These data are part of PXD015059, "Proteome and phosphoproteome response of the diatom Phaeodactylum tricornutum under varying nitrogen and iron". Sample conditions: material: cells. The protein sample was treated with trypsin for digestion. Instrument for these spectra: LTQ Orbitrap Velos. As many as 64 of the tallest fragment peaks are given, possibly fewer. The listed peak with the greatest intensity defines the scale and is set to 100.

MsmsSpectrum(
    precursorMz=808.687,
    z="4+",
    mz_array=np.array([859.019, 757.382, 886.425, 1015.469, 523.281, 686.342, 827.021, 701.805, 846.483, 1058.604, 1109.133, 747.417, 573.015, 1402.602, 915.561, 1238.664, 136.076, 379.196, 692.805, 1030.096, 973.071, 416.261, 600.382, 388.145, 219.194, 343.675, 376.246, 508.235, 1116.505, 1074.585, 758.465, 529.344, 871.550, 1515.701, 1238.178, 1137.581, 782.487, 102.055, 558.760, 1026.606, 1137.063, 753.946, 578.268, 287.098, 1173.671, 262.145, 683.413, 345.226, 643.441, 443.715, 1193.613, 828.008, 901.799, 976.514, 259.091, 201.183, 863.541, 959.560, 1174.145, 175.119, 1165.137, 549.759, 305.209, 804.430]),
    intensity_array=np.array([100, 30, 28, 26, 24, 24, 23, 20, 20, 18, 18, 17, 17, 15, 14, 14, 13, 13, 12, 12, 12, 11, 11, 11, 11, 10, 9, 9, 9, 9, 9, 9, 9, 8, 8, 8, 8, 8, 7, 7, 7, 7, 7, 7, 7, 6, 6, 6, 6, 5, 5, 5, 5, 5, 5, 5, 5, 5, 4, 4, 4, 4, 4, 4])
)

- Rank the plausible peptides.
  {"(+304.21)-AM(+15.99)YAEETGNDLPIK(+304.21)DIVM(+15.99)ALAAVR": 0.99}

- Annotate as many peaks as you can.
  {"y_13^2": 859.019, "b_4": 757.382, "b_5": 886.425, "b_6": 1015.469, "b_2": 523.281, "b_3": 686.342, "y_13-64^2": 827.021, "y_8": 846.483, "y_17^2": 1058.604, "y_18^2": 1109.133, "y_7": 747.417, "y_13^3": 573.015, "b_10": 1402.602, "y_14^2": 915.561, "Y immonium": 136.076, "y_16^2": 1030.096, "y_15^2": 973.071, "y_4": 416.261, "y_6": 600.382, "int TGND": 388.145, "b_1": 376.246, "b_7": 1116.505, "y_10": 1074.585, "int PIK(+304.21)D": 758.465, "y_5": 529.344, "int PIK(+304.21)DI": 871.550, "b_11": 1515.701, "y_20^2": 1238.178, "y_8-64": 782.487, "E immonium": 102.055, "y_17-64^2": 1026.606, "b_15^2": 1137.063, "y_11^2": 753.946, "int GND": 287.098, "y_19^2": 1173.671, "y_7-64": 683.413, "y_3": 345.226, "int PIK(+304.21)": 643.441, "b_16^2": 1193.613, "int EE": 259.091, "y_9": 959.560, "y_1": 175.119, "y_19-17^2": 1165.137, "whole tag": 305.209, "precursor-17^4": 804.430}

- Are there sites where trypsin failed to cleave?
  1 skipped, after K14.

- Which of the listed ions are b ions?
  b1, b2, b3, b4, b5, b6, b7, b10, b11, b15 and b16.